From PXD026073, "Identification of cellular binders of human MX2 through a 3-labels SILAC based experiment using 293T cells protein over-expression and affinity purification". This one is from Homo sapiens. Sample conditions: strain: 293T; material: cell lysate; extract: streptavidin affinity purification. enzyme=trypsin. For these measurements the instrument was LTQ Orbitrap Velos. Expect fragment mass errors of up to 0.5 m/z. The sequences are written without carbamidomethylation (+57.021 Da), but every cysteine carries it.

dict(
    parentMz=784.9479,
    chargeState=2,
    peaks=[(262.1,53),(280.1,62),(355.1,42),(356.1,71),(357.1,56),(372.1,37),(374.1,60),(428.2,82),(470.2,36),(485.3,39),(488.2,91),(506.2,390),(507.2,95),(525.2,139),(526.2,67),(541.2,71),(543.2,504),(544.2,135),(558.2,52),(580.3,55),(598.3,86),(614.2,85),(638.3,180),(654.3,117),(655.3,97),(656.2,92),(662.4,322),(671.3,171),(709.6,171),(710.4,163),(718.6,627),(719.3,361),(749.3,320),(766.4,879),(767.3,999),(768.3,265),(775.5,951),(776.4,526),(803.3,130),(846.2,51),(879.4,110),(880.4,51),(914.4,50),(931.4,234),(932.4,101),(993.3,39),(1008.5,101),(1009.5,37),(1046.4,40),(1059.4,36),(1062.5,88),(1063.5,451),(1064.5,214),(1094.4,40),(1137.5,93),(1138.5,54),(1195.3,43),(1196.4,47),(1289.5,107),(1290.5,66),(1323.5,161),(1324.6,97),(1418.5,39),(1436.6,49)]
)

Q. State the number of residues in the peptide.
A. Peptide length = 13 residues.

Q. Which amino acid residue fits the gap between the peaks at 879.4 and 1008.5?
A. A gap of 129.1 fits glutamate (E), residue mass 129.0.

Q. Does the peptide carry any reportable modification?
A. Yes. Modification entry: a SILAC label on K1, a SILAC label on K9 and a SILAC label on K13.

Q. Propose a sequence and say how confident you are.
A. K(+4.03)IGEEEIQK(+4.03)PEEK(+4.03) (0.99)

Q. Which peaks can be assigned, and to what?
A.
- y2 +EK(+4.03), 280.1
- y4 +PE, 506.2
- y5 +K(+4.03), 638.3
- y6 +Q, 766.4
- y7 +I, 879.4
- y8 +E, 1008.5
- y9 +E, 1137.5
- y11 +GE, 1323.5
- y11^2, 662.4
- y12 +I, 1436.6
- y12^2, 718.6
- b7, 803.3
- b8 +Q, 931.4
- b9 +K(+4.03), 1063.5
- b11 +PE, 1289.5
- y2-H2O, 262.1
- y4-H2O, 488.2
- y6-NH3, 749.3
- b5-H2O, 543.2
- b8-NH3, 914.4
- b9-NH3, 1046.4
- precursor-H2O^2, 775.5
- y4 iso1, 507.2
- y7 iso1, 880.4
- b8 iso1, 932.4
- y8 iso1, 1009.5
- b9 iso1, 1064.5
- y9 iso1, 1138.5
- b11 iso1, 1290.5
- y11 iso1, 1324.6

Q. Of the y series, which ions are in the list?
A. y2, y4, y5, y6, y7, y8, y9, y11 and y12.